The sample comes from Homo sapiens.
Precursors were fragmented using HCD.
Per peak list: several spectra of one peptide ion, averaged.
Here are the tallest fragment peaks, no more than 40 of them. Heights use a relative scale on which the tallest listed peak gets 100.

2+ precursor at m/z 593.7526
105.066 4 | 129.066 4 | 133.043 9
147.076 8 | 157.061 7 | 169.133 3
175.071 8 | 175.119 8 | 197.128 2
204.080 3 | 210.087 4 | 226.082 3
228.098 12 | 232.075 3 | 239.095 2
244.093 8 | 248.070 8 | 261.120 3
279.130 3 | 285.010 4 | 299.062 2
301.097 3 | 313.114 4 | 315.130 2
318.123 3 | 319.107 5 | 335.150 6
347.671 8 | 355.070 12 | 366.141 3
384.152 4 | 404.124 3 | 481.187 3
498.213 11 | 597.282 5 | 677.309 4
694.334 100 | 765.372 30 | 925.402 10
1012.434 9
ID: SSSC[Carbamidomethyl]APVYC[Carbamidomethyl]R [confident, 99%]
PTMs: carbamidomethylation on C4 and carbamidomethylation on C9; Chemical formula: C47H75N15O17S2; Theoretical neutral mass: 1185.4907 Da; Share of listed intensity explained: 80%; Backbone bonds with an ion: 8 of 9
What each peak is:
mz,ion
694.33,y5
765.37,y6
498.21,y3
925.40,y7
133.04,imm C(cam)
1012.43,y8
175.07,b2
244.09,b3-H2O
175.12,y1
248.07,int SC[Carbamidomethyl]
347.67,y5++
147.08,a2
157.06,b2-H2O
335.15,y2
319.11,int SC[Carbamidomethyl]A
597.28,y4
677.31,y5-NH3
204.08,int C[Carbamidomethyl]A-CO
232.08,int C[Carbamidomethyl]A
404.12,b4-H2O
481.19,y3-NH3
318.12,y2-NH3
169.13,int PV-CO
301.10,int SC[Carbamidomethyl]A-H2O
197.13,int PV